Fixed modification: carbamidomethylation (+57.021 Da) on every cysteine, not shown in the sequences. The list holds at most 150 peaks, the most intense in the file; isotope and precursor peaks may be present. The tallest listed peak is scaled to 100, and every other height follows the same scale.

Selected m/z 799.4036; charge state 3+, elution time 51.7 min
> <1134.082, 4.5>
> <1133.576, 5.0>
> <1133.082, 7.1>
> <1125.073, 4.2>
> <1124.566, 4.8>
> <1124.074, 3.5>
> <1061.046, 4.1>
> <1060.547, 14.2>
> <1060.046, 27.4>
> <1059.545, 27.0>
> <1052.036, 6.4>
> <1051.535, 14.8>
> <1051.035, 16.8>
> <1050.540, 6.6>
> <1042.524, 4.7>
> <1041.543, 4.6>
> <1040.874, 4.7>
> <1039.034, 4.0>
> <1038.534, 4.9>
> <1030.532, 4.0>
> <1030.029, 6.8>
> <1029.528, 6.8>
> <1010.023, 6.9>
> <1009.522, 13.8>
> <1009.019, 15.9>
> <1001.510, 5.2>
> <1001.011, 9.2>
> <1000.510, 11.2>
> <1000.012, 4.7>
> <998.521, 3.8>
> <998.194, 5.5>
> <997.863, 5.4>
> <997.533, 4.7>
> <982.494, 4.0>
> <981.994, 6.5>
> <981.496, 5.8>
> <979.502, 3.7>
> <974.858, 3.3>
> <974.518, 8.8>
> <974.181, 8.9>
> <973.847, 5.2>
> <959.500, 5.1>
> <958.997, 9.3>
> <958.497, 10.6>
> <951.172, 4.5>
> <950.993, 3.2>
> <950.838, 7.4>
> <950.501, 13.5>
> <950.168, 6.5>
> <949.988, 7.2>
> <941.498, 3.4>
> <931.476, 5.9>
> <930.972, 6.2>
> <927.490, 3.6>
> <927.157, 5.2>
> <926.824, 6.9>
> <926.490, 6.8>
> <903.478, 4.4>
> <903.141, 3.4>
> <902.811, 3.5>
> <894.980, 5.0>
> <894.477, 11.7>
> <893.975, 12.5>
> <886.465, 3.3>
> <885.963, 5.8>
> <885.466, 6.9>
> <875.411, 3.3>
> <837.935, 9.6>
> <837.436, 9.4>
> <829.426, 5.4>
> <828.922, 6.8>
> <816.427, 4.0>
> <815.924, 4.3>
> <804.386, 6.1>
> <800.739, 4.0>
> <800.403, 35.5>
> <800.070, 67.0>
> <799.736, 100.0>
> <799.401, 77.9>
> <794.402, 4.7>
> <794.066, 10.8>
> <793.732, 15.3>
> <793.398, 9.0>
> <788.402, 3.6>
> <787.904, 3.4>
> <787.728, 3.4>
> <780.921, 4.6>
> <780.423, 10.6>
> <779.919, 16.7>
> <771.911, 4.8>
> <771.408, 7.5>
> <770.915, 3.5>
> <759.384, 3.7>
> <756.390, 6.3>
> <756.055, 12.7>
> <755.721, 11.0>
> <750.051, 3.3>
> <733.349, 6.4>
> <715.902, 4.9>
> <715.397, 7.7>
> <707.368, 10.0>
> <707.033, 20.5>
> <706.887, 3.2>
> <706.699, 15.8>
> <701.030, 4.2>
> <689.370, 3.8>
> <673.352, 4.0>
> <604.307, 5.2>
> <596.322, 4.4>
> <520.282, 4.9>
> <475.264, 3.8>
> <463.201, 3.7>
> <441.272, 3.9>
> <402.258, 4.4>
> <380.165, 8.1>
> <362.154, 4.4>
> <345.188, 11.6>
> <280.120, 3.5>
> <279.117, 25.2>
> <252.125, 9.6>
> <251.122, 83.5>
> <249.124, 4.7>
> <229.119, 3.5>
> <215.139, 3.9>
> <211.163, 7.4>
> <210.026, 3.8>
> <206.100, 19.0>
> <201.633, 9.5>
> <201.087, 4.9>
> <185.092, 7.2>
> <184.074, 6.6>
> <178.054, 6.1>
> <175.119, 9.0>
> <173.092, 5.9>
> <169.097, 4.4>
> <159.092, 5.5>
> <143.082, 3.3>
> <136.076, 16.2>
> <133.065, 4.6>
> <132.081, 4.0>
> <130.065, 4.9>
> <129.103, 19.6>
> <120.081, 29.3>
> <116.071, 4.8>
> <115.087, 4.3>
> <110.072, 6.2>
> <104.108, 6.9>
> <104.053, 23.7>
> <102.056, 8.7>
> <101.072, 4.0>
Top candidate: MFTTELDELRTQLESAERAR
Estimated confidence: 99%
Chemical formula: C100H166N30O36S
Matched intensity: 67%
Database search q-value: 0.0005
Observed mass: 2395.189 Da
Residues the ladder does not order: L9-Q12, L13-E14, S15-E17, R18-A19
Peak assignments:
| m/z | ion |
|---|---|
| 101.072 | imm. Q |
| 102.056 | imm. E |
| 104.053 | imm. M |
| 120.081 | imm. F |
| 173.092 | AE-CO internal |
| 175.119 | y1 |
| 201.087 | AE internal |
| 201.633 | y3++ |
| 229.119 | LD internal |
| 249.124 | FT internal |
| 251.122 | a2 |
| 252.125 | a2 iso1 |
| 279.117 | b2 |
| 280.120 | b2 iso1 |
| 345.188 | y6++ |
| 362.154 | b3-H2O |
| 380.165 | b3 |
| 402.258 | y3 |
| 463.201 | b4-H2O |
| 689.370 | y6 |
| 706.699 | y18+++ |
| 706.887 | y12-NH3++ |
| 707.033 | y18+++ iso1 |
| 707.368 | y18+++ iso2 |
| 715.397 | y12++ |
| 715.902 | y12++ iso1 |
| 733.349 | b12++ |
| 755.721 | y19+++ |
| 756.055 | y19+++ iso1 |
| 756.390 | y19+++ iso2 |
| 770.915 | y13-H2O++ |
| 771.408 | y13-NH3++ |
| 771.911 | y13-NH3++ iso1 |
| 779.919 | y13++ |
| 780.423 | y13++ iso1 |
| 780.921 | y13++ iso2 |
| 793.398 | parent-H2O+++ |
| 793.732 | parent-NH3+++ |
| 794.066 | parent-NH3+++ iso1 |
| 794.402 | parent-NH3+++ iso2 |
| 799.401 | parent+++ |
| 799.736 | parent+++ iso1 |
| 800.070 | parent+++ iso2 |
| 800.403 | parent+++ iso3 |
| 828.922 | y14-NH3++ |
| 829.426 | y14-NH3++ iso1 |
| 837.436 | y14++ |
| 837.935 | y14++ iso1 |
| 885.466 | y15-NH3++ |
| 885.963 | y15-NH3++ iso1 |
| 886.465 | y15-NH3++ iso2 |
| 893.975 | y15++ |
| 894.477 | y15++ iso1 |
| 894.980 | y15++ iso2 |
| 949.988 | y16-NH3++ |
| 958.497 | y16++ |
| 958.997 | y16++ iso1 |
| 959.500 | y16++ iso2 |
| 1000.012 | y17-H2O++ |
| 1000.510 | y17-NH3++ |
| 1001.011 | y17-NH3++ iso1 |
| 1001.510 | y17-NH3++ iso2 |
| 1009.019 | y17++ |
| 1009.522 | y17++ iso1 |
| 1010.023 | y17++ iso2 |
| 1042.524 | y9-NH3 |
| 1050.540 | y18-H2O++ |
| 1051.035 | y18-NH3++ |
| 1051.535 | y18-NH3++ iso1 |
| 1052.036 | y18-NH3++ iso2 |
| 1124.074 | y19-H2O++ |
| 1133.082 | y19++ |
| 1133.576 | y19++ iso1 |
| 1134.082 | y19++ iso2 |

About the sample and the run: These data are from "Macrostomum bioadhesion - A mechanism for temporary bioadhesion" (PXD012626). The material is from Macrostomum lignano. The sample: strain: DV1; material: tail tissue; extract: deglycosylated. Protease used: Lys-N. Precursors were fragmented using HCD; instrument: Q Exactive.